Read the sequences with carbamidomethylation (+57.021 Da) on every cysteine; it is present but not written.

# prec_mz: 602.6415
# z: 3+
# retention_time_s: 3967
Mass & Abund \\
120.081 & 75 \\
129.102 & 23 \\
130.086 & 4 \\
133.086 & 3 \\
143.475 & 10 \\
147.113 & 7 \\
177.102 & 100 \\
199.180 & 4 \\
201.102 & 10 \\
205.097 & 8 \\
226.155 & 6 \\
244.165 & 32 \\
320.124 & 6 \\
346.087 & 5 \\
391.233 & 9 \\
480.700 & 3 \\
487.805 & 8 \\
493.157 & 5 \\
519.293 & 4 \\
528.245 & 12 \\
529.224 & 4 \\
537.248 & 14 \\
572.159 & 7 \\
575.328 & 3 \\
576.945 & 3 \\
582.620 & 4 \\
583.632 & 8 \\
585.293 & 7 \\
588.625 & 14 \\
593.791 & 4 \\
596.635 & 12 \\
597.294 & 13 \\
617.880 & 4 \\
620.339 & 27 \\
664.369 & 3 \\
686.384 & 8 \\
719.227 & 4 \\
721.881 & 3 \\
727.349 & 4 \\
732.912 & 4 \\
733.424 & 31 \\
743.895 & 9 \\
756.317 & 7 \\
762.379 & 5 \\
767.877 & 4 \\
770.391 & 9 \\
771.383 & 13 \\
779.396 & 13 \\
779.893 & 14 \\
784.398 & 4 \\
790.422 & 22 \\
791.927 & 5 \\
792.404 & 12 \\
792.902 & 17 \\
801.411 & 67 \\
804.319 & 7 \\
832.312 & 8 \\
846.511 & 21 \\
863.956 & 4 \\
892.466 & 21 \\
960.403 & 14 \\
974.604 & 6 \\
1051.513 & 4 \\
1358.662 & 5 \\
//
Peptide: GFDDDFIKLLTQFPK, carrying a sodium ion in place of a proton (+21.982 Da) at an undetermined site - 0.90
Protein match: Zinc finger protein sdc-3 (sdc-3, P34706); Residues: 1864-1878; Observed mass: 1804.903 Da
Ion assignments: 120.081 [immonium F], 129.102 [y1-18], 130.086 [y1-17], 147.113 [y1], 177.102 [a2], 205.097 [b2], 226.155 [y2-18], 244.165 [y2], 320.124 [b3], 391.233 [y3], 487.805 [y8^2+], 519.293 [y4], 528.245 [b9-18^2+], 537.248 [b9^2+], 572.159 [b5], 583.632 [y14^3+], 593.791 [b10^2+], 596.635 [parent-18^3+], 617.880 [y10^2+], 620.339 [y5], 686.384 [y11^2+], 719.227 [b6], 733.424 [y6], 743.895 [y12^2+], 792.404 [y13-18^2+], 792.902 [y13-17^2+], 801.411 [y13^2+], 804.319 [a7], 832.312 [b7], 846.511 [y7], 960.403 [b8], 974.604 [y8]

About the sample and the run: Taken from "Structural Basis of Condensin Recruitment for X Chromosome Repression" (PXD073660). Taxonomy: Caenorhabditis elegans. Sample details: treatment: BS3 cross-linking; dose: 0.5 mM BS3; extract: in-gel trypsin digest of cross-linked bands. enzyme=trypsin. What were the spectra measured on? Orbitrap Ascend.